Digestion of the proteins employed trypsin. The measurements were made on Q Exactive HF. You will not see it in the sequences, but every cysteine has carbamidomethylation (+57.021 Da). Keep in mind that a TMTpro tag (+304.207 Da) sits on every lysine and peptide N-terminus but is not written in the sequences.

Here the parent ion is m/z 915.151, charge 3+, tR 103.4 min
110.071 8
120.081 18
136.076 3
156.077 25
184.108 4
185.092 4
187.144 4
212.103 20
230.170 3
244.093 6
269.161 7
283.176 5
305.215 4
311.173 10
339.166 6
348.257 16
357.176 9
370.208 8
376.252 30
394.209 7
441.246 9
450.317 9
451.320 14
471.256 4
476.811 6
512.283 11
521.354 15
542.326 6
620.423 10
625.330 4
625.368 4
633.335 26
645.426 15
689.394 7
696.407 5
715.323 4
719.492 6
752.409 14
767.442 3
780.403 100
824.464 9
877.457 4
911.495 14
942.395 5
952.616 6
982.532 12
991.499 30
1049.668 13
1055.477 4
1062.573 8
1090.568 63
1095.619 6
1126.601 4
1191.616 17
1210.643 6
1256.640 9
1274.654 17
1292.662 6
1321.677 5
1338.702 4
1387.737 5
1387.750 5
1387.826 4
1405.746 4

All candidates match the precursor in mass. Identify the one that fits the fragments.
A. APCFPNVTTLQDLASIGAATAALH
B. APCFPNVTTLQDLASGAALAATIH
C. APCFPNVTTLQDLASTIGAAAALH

B
Ion matches (b and y): 18 for A, 23 for B and 17 for C.

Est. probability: 0.99
Peak assignments: 110.071 -> Imm-H; 120.081 -> Imm-F; 156.077 -> y1; 184.108 -> internal-PN-CO; 212.103 -> internal-PN; 244.093 -> internal-QD; 269.161 -> y2; 305.215 -> whole tag; 311.173 -> internal-PNV; 348.257 -> a1; 357.176 -> internal-LQD; 370.208 -> y3; 376.252 -> b1; 441.246 -> y4; 512.283 -> y5; 625.368 -> y6; 633.335 -> b3; 696.407 -> y7; 715.323 -> internal-PCFPNV; 752.409 -> a4; 767.442 -> y8; 780.403 -> b4; 824.464 -> y9; 877.457 -> b5; 911.495 -> y10; 982.532 -> y11; 991.499 -> b6; 1062.573 -> a7; 1090.568 -> b7; 1095.619 -> y12; 1191.616 -> b8; 1210.643 -> y13; 1274.654 -> b9-H2O; 1292.662 -> b9; 1321.677 -> y14-NH3; 1338.702 -> y14; 1387.737 -> b10-H2O; 1405.746 -> b10